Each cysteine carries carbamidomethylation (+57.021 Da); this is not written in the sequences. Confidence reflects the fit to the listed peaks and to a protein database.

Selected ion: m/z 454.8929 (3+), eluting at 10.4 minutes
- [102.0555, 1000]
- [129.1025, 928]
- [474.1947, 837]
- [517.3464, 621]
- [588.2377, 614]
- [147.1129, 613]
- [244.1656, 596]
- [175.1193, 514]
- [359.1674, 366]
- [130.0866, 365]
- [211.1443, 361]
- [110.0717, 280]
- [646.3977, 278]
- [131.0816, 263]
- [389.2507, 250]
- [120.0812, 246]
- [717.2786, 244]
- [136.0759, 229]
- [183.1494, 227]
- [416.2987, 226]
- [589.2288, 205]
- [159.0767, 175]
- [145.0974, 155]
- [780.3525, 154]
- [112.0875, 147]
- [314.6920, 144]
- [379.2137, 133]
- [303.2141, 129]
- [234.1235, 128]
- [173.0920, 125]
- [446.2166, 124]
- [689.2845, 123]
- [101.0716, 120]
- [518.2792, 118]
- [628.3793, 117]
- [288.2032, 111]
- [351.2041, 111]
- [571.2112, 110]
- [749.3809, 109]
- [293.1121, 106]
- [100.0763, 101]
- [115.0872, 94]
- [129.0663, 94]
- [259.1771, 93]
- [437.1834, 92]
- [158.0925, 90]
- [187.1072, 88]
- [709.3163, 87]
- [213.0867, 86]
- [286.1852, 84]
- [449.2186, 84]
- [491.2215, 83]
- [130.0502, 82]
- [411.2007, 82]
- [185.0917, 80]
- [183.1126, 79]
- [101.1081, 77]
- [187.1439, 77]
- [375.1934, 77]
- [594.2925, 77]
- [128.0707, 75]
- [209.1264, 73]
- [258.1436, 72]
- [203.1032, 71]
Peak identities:
| m/z | ion |
|---|---|
| 147.1129 | y1+ |
| 303.2141 | y2+ |
| 416.2987 | y3+ |
| 517.3464 | y4+ |
| 259.1771 | y4++ |
| 359.1674 | b3+ |
| 474.1947 | b4+ |
| 588.2377 | b5+ |
| 717.2786 | b6+ |
| 129.1025 | y1-H2O+ |
| 130.0866 | y1-NH3+ |
| 286.1852 | y2-NH3+ |
| 628.3793 | y5-H2O+ |
| 314.6920 | y5-H2O++ |
| 379.2137 | y6-H2O++ |
| 571.2112 | b5-NH3+ |
| 689.2845 | a6+ |
| 449.2186 | p-NH3+++ |
| 101.1081 | immonium K |
| 102.0555 | immonium E |
| 112.0875 | immonium R-NH3 |
Top hit: RSDDNEETLRK [99%]
Mods: none
Elemental formula: C53H91N19O23
Calculated mass: 1361.6535 Da
Mass error: +2.5 ppm
Share of listed intensity explained: 52%
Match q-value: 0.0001
Source protein: Adenylate kinase (let-754, P34346)
Taxon: Caenorhabditis elegans
Neutral mass: 1361.657 Da

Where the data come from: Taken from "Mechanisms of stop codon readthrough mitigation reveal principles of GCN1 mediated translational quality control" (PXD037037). The study's record names Caenorhabditis elegans and Homo sapiens. The enzyme used for digestion was trypsin. Fragmentation was carried out by HCD, with Q Exactive HF as the instrument.